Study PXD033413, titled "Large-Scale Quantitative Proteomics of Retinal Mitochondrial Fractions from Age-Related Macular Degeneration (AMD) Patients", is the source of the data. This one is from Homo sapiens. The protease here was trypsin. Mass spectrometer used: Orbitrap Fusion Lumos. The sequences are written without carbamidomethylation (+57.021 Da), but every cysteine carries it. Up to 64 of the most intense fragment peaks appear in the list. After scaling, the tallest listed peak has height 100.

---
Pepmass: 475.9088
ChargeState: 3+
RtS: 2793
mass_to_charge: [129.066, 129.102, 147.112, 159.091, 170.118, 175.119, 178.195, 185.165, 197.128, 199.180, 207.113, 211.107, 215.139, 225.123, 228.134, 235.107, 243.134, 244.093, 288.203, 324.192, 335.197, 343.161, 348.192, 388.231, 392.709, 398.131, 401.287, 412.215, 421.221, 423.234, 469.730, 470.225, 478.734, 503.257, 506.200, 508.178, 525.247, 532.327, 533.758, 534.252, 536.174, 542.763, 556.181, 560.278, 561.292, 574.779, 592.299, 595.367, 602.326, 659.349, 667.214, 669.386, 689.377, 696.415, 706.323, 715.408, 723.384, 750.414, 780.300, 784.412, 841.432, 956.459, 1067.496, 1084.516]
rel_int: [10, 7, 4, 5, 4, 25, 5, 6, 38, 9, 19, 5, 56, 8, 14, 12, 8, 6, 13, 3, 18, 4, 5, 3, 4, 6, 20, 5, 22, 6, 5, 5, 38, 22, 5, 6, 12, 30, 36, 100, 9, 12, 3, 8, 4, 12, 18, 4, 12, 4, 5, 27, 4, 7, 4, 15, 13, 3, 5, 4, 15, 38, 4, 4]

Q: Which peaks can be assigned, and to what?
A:
mz,ion
175.12,y1
288.20,y2
401.29,y3
532.33,y4
669.39,y5
335.20,y5++
784.41,y6
392.71,y6++
841.43,y7
421.22,y7++
956.46,y8
478.73,y8++
1084.52,y9
542.76,y9++
592.30,y10++
243.13,b2
412.22,y7-H2O++
469.73,y8-H2O++
1067.50,y9-NH3
533.76,y9-H2O++
534.25,y9-NH3++
225.12,b2-H2O
324.19,b3-H2O
215.14,a2
228.13,internal-VQ
244.09,internal-QD
343.16,internal-VQD

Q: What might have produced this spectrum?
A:
1. EIVQDGDHMIIR, confident
Apparently also in the isolation window: SFLVGEAAR (2+), giving b2 235.11, b3 348.19, y5 503.26, y6 602.33, y7 715.41